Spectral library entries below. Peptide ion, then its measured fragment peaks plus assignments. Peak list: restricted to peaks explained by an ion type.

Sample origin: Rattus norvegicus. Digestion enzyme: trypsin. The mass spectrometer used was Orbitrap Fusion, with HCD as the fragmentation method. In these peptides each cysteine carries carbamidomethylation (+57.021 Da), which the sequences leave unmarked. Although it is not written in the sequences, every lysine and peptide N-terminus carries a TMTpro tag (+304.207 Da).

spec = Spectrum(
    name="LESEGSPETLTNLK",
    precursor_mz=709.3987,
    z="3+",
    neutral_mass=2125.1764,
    ions=[(451.320,100,"y1"),(907.469,82,"b6"),(564.404,48,"y2"),(310.140,48,"int PET-18"),(227.103,32,"int PE"),(678.447,31,"y3"),(779.494,30,"y4"),(820.437,27,"b5"),(889.459,27,"b6-18"),(328.150,26,"int PET"),(763.416,22,"b4"),(879.474,21,"a6"),(547.341,19,"b2"),(418.298,17,"b1"),(305.214,17,"intact tag"),(199.108,14,"int PE-28"),(634.373,12,"b3"),(1133.565,9,"b8"),(661.419,8,"y3-17"),(762.467,8,"y4-17")]
)
Confidence: 99%

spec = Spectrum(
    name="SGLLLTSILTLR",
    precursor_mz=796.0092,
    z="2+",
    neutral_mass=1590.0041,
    ions=[(175.119,100,"y1"),(675.436,76,"b4"),(562.352,56,"b3"),(392.246,40,"b1"),(788.520,36,"b5"),(958.589,32,"b7-18"),(1029.666,29,"y9"),(1199.771,29,"y11"),(916.582,28,"y8"),(449.268,24,"b2"),(787.004,24,"precursor-18^2+"),(534.357,22,"a3"),(305.214,21,"intact tag"),(803.499,20,"y7"),(976.600,20,"b7"),(288.203,18,"y2"),(1071.673,16,"b8-18"),(372.224,16,"y3-17"),(271.176,16,"y2-17"),(389.251,16,"y3"),(889.567,15,"b6")]
)
Confidence: 99%

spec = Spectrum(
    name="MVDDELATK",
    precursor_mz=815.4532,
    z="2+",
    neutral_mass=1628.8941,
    ions=[(436.255,100,"b1"),(894.420,88,"b5"),(451.320,84,"y1"),(765.377,70,"b4"),(552.368,69,"y2"),(623.405,66,"y3"),(305.214,59,"intact tag"),(1007.504,58,"b6"),(650.350,57,"b3"),(1078.541,51,"b7"),(535.323,40,"b2"),(408.260,32,"a1"),(736.489,28,"y4"),(865.531,27,"y5"),(980.559,23,"y6"),(1194.653,15,"y8"),(1095.586,15,"y7"),(866.424,15,"a5"),(979.509,14,"a6"),(507.328,14,"a2"),(1179.590,14,"b8"),(806.449,8,"precursor-18^2+")]
)
Confidence: 99%

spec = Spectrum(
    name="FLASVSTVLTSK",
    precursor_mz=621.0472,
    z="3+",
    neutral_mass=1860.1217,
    ions=[(723.436,100,"b4"),(639.399,89,"y3"),(538.352,89,"y2"),(705.425,85,"y11^2+"),(636.404,67,"b3"),(451.320,56,"y1"),(752.483,44,"y4"),(992.572,40,"b7-18"),(565.366,40,"b2"),(452.283,30,"b1"),(822.503,24,"b5"),(891.525,21,"b6-18"),(804.493,13,"b5-18"),(305.214,11,"intact tag"),(909.536,11,"b6"),(734.472,11,"y4-18"),(215.139,7,"int LT"),(201.123,6,"int TV"),(173.128,6,"int TV-28")]
)
Confidence: 99%

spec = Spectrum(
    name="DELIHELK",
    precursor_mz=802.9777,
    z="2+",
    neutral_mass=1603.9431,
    ions=[(662.368,100,"b3"),(775.452,96,"b4"),(830.506,85,"y4"),(451.320,78,"y1"),(549.284,61,"b2"),(693.447,58,"y3"),(564.404,57,"y2"),(420.242,49,"b1"),(1041.554,46,"b6"),(912.511,41,"b5"),(305.215,39,"intact tag"),(634.374,25,"a3"),(943.589,20,"y5"),(1154.636,17,"b7"),(747.458,15,"a4"),(415.756,10,"y4^2+"),(380.193,9,"int IHE"),(1185.714,9,"y7"),(675.435,9,"y3-18"),(267.109,9,"int HE"),(1056.677,8,"y6"),(884.516,8,"a5")]
)
Confidence: 99%